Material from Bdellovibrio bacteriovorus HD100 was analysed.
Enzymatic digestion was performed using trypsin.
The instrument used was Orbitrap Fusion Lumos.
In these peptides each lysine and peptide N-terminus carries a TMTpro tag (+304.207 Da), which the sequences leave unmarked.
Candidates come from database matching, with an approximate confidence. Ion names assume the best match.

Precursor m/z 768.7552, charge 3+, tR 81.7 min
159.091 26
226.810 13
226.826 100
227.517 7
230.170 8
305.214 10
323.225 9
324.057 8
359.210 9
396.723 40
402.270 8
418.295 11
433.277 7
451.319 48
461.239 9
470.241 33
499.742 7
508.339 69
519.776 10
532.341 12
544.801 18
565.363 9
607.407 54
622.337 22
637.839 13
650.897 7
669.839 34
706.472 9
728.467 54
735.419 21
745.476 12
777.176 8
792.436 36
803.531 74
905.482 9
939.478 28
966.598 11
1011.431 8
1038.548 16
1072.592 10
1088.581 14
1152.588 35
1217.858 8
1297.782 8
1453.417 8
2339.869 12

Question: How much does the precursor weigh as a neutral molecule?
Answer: It comes to 2303.244 Da, via (m/z − 1.00728) × 3.

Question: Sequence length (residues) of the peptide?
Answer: Its length is 15 residues.

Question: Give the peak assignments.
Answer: 451.319 = y1 +K, 508.339 = y2 +G, 607.407 = y3 +V, 706.472 = y4 +V, 803.531 = y5 +P, 402.270 = y5^2, 966.598 = y6 +Y, 622.337 = b3 +SET, 735.419 = b4 +L, 792.436 = b5 +G, 939.478 = b6 +M(+15.99), 1038.548 = b7 +V, 1152.588 = b8 +N, 159.091 = immonium W, 305.214 = tag ion

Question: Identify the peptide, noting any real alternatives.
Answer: SETLGM(+15.99)VNWYPVVGK
Est. probability: 0.99
Close rivals: nothing close

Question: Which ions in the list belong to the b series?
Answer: b3, b4, b5, b6, b7 and b8.